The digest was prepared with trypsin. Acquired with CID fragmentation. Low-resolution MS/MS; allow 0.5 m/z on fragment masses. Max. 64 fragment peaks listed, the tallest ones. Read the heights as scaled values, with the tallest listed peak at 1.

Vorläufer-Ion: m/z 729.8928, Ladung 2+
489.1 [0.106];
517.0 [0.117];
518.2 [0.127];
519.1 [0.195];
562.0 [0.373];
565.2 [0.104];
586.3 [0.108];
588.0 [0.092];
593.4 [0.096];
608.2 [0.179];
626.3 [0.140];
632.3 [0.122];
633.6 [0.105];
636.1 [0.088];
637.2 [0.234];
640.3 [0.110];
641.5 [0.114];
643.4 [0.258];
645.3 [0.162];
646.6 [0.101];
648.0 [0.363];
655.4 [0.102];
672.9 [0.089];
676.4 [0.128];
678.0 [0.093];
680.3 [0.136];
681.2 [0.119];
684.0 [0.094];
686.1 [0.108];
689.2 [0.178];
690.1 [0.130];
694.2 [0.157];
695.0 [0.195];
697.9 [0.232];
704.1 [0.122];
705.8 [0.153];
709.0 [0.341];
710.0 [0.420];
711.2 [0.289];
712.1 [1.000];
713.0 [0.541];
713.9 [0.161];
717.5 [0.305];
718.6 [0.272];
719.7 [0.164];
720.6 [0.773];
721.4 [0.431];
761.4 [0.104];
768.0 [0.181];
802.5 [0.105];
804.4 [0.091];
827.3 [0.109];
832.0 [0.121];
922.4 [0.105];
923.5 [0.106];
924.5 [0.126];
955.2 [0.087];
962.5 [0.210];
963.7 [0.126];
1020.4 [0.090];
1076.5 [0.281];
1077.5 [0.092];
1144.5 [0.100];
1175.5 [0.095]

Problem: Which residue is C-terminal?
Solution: Lysine, symbol K.

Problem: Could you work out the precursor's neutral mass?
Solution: Neutral mass = 2 × (m/z − 1.00728) = 1457.771 Da.

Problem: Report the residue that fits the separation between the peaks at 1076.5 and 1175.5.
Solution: A gap of 99.0 fits valine (V), residue mass 99.1.

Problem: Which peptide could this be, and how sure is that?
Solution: LGLVNSADSIVGDAK
Probability: 99%

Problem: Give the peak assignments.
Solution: y5 = 489.1; y7 = 689.2; y8 = 804.4; y10 = 962.5; y11 = 1076.5; y12 = 1175.5; b7 = 655.4; p-H2O++ = 720.6; y10 M+1 = 963.7; y11 M+1 = 1077.5

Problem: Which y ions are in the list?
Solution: y5, y7, y8, y10, y11 and y12.